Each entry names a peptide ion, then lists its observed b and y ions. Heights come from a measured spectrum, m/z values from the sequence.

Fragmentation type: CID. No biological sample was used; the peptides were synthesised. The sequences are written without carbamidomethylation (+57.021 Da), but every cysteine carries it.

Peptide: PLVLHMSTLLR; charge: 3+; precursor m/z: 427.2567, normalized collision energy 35
(144.605 1) [y2++]
(175.119 6) [y1]
(201.147 2) [y3++]
(211.144 26) [b2]
(280.681 55) [b5++]
(288.203 7) [y2]
(295.187 1) [y5++]
(310.213 13) [b3]
(346.202 21) [b6++]
(360.707 13) [y6++]
(389.718 14) [b7++]
(401.287 11) [y3]
(423.297 1) [b4]
(429.237 3) [y7++]
(440.241 1) [b8++]
(485.779 31) [y8++]
(496.784 2) [b9++]
(502.335 29) [y4]
(535.313 100) [y9++]
(553.326 5) [b10++]
(560.355 42) [b5]
(589.367 73) [y5]
(591.855 59) [y10++]
(691.396 1) [b6]
(720.407 36) [y6]
(778.428 1) [b7]
(857.466 5) [y7]
(879.476 1) [b8]
(970.550 1) [y8]
(992.560 1) [b9]
(1069.619 1) [y9]

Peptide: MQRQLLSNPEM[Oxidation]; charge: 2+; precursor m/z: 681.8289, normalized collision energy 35
(260.106 1) [b2]
(295.096 2) [y2]
(329.179 1) [b5++]
(392.149 100) [y3]
(416.207 4) [b3]
(429.237 1) [b7++]
(486.258 1) [b8++]
(506.192 24) [y4]
(534.785 3) [b9++]
(544.266 6) [b4]
(552.279 1) [y9++]
(593.224 31) [y5]
(599.306 17) [b10++]
(616.309 2) [y10++]
(657.350 22) [b5]
(706.308 14) [y6]
(770.434 62) [b6]
(819.392 4) [y7]
(857.466 31) [b7]
(947.450 3) [y8]
(971.509 96) [b8]
(1068.562 1) [b9]
(1103.551 4) [y9]
(1197.604 12) [b10]
(1231.610 1) [y10]

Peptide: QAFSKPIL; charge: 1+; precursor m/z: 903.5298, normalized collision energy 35
(342.239 18) [y3]
(347.171 54) [b3]
(434.203 53) [b4]
(470.334 18) [y4]
(557.366 30) [y5]
(562.298 100) [b5]
(659.351 6) [b6]
(704.434 28) [y6]
(772.435 57) [b7]
(775.471 4) [y7]

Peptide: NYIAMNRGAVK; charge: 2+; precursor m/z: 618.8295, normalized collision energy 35
(246.181 6) [y2]
(278.114 23) [b2]
(317.218 2) [y3]
(374.240 11) [y4]
(388.216 2) [y7++]
(391.198 36) [b3]
(423.734 7) [y8++]
(432.213 1) [b7++]
(460.724 1) [b8++]
(462.235 6) [b4]
(480.276 49) [y9++]
(496.243 2) [b9++]
(530.341 6) [y5]
(545.777 3) [b10++]
(561.808 21) [y10++]
(593.275 3) [b5]
(644.384 17) [y6]
(707.318 1) [b6]
(775.424 35) [y7]
(846.461 100) [y8]
(863.419 6) [b7]
(920.441 2) [b8]
(959.545 42) [y9]
(991.478 24) [b9]
(1090.546 42) [b10]
(1122.609 1) [y10]

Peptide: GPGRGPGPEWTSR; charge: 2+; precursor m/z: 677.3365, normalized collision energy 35
(212.103 2) [b3]
(262.151 6) [y2]
(290.154 1) [b7++]
(363.199 7) [y3]
(368.204 40) [b4]
(388.190 1) [y6++]
(403.201 3) [b9++]
(416.701 2) [y7++]
(425.226 11) [b5]
(465.227 3) [y8++]
(493.738 2) [y9++]
(496.241 10) [b10++]
(522.278 2) [b6]
(546.765 7) [b11++]
(549.278 100) [y4]
(571.789 17) [y10++]
(579.300 11) [b7]
(590.281 5) [b12++]
(600.299 39) [y11++]
(775.373 17) [y6]
(805.395 87) [b9]
(832.395 8) [y7]
(929.448 43) [y8]
(986.469 94) [y9]
(991.474 9) [b10]
(1092.522 5) [b11]
(1179.554 10) [b12]
(1199.592 1) [y11]

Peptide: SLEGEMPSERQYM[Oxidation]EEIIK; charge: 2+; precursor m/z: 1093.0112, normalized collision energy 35
(373.281 15) [y3]
(387.187 2) [b4]
(502.324 37) [y4]
(516.230 16) [b5]
(613.316 10) [y9++]
(631.366 6) [y5]
(647.271 29) [b6]
(677.837 1) [y10++]
(704.314 8) [b12++]
(721.353 3) [y11++]
(744.323 5) [b7]
(769.880 24) [y12++]
(777.832 14) [b13++]
(778.401 18) [y6]
(831.355 14) [b8]
(835.400 52) [y13++]
(842.353 26) [b14++]
(899.921 21) [y14++]
(906.874 76) [b15++]
(928.432 100) [y15++]
(941.465 10) [y7]
(960.398 16) [b9]
(963.416 42) [b16++]
(992.953 29) [y16++]
(1019.958 55) [b17++]
(1049.495 42) [y17++]
(1069.523 30) [y8]
(1116.499 15) [b10]
(1225.625 43) [y9]
(1244.558 28) [b11]
(1354.667 9) [y10]
(1407.621 44) [b12]
(1538.752 68) [y12]
(1554.656 9) [b13]
(1669.792 9) [y13]
(1683.699 39) [b14]
(1855.856 5) [y15]
(1925.826 66) [b16]

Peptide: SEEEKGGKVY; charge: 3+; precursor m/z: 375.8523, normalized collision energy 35
(182.081 5) [y1]
(205.126 1) [y3++]
(217.082 22) [b2]
(262.147 3) [y5++]
(281.150 2) [y2]
(302.135 1) [b5++]
(326.195 5) [y6++]
(330.645 1) [b6++]
(346.124 4) [b3]
(359.156 1) [b7++]
(409.245 1) [y3]
(423.204 1) [b8++]
(455.237 100) [y8++]
(466.266 2) [y4]
(472.738 3) [b9++]
(475.167 1) [b4]
(519.759 18) [y9++]
(523.287 7) [y5]
(603.262 1) [b5]
(651.382 1) [y6]
(660.284 1) [b6]
(780.425 1) [y7]
(845.400 1) [b8]

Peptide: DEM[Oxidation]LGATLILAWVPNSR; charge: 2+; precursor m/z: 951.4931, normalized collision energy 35
(376.194 1) [y3]
(392.112 2) [b3]
(473.247 100) [y4]
(505.196 1) [b4]
(528.303 1) [y9++]
(562.218 1) [b5]
(572.315 77) [y5]
(633.255 3) [b6]
(635.369 1) [y11++]
(699.399 1) [y13++]
(734.303 3) [b7]
(758.394 62) [y6]
(829.432 69) [y7]
(829.458 69) [y15++]
(847.387 12) [b8]
(893.980 1) [y16++]
(942.516 46) [y8]
(960.471 5) [b9]
(1055.600 33) [y9]
(1073.555 28) [b10]
(1144.592 45) [b11]
(1168.684 6) [y10]
(1269.731 8) [y11]
(1330.671 52) [b12]
(1340.769 3) [y12]
(1397.790 5) [y13]
(1429.740 70) [b13]
(1510.874 1) [y14]
(1526.792 1) [b14]
(1640.835 1) [b15]
(1727.867 1) [b16]
(1786.952 1) [y16]

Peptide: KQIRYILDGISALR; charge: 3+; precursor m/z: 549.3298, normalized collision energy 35
(175.119 1) [y1]
(223.640 1) [y4++]
(257.161 1) [b2]
(263.677 1) [b4++]
(280.182 1) [y5++]
(288.203 2) [y2]
(308.692 1) [y6++]
(345.208 1) [b5++]
(359.240 6) [y3]
(366.206 1) [y7++]
(370.245 1) [b3]
(401.750 7) [b6++]
(422.748 1) [y8++]
(446.272 38) [y4]
(458.292 26) [b7++]
(479.290 2) [y9++]
(515.806 20) [b8++]
(526.346 1) [b4]
(544.317 6) [b9++]
(559.356 5) [y5]
(600.859 14) [b10++]
(616.378 33) [y6]
(638.872 4) [y11++]
(644.375 3) [b11++]
(679.893 3) [b12++]
(689.409 1) [b5]
(695.414 29) [y12++]
(731.405 28) [y7]
(736.435 1) [b13++]
(759.444 100) [y13++]
(802.493 4) [b6]
(844.489 7) [y8]
(915.577 2) [b7]
(957.573 1) [y9]
(1030.604 1) [b8]
(1087.626 1) [b9]
(1120.636 1) [y10]
(1200.710 1) [b10]